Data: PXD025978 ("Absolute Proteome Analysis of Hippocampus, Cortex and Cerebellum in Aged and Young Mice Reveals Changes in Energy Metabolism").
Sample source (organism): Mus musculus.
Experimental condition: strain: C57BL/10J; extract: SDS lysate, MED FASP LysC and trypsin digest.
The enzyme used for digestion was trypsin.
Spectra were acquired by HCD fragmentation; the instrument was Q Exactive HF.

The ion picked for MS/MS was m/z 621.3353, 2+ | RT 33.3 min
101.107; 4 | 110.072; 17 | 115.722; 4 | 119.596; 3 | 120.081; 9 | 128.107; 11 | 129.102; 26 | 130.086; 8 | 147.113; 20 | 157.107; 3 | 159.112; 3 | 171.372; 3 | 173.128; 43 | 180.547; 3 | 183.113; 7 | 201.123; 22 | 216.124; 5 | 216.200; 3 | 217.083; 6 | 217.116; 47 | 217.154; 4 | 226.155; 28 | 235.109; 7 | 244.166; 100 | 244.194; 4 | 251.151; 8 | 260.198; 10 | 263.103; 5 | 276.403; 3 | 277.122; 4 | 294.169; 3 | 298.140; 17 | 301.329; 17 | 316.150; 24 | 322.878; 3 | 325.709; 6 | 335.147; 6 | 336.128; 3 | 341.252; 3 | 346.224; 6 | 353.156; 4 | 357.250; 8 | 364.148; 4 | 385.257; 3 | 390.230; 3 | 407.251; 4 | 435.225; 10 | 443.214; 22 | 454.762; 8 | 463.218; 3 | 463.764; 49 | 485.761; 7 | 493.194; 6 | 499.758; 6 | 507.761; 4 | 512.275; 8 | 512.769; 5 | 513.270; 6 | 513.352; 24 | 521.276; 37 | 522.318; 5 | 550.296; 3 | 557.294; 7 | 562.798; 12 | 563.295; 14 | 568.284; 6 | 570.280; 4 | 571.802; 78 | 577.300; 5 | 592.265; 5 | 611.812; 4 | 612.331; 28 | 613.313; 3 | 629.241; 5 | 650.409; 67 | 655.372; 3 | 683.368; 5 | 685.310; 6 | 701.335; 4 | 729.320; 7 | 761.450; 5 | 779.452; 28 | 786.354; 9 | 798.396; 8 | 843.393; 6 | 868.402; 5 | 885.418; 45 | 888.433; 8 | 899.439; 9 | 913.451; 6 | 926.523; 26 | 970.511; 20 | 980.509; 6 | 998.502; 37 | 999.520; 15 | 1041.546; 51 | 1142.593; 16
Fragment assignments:
- 101.107: imm(K)
- 110.072: imm(H)
- 120.081: imm(F)
- 129.102: y1-H2O
- 130.086: y1-NH3
- 147.113: y1
- 173.128: a2
- 183.113: b2-H2O
- 201.123: b2
- 217.083: int TD
- 226.155: y2-H2O
- 235.109: int DF-CO
- 244.166: y2
- 263.103: int DF
- 294.169: int HR
- 298.140: b3-H2O
- 316.150: b3
- 325.709: y5++
- 357.250: y3
- 364.148: int TDF
- 390.230: y6++
- 407.251: int HRI
- 435.225: a4
- 443.214: b7++
- 454.762: y7-H2O++
- 463.218: b4
- 463.764: y7++
- 493.194: int TDFE
- 499.758: b8++
- 512.275: y8-H2O++
- 512.769: y8-NH3++
- 513.270: y8-NH3++ isotope
- 513.352: y4
- 521.276: y8++
- 562.798: y9-H2O++
- 563.295: y9-H2O++ isotope
- 570.280: int FEHR
- 571.802: y9++
- 592.265: b5
- 612.331: parent-H2O++
- 650.409: y5
- 729.320: b6
- 779.452: y6
- 868.402: b7-NH3
- 885.418: b7
- 926.523: y7
- 970.511: a8
- 998.502: b8
- 1041.546: y8
- 1142.593: y9
Top hit: VTDFEHRIPK
Certainty: 99%
PTMs: none | Chemical formula: C56H88N16O16 | Monoisotopic mass: 1240.6564 Da | Precursor error: -0.3 ppm | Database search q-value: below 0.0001 | Protein match: ATP-dependent 6-phosphofructokinase, platelet type (Pfkp, Q9WUA3) | Position in protein: 737-746 | Organism: Mus musculus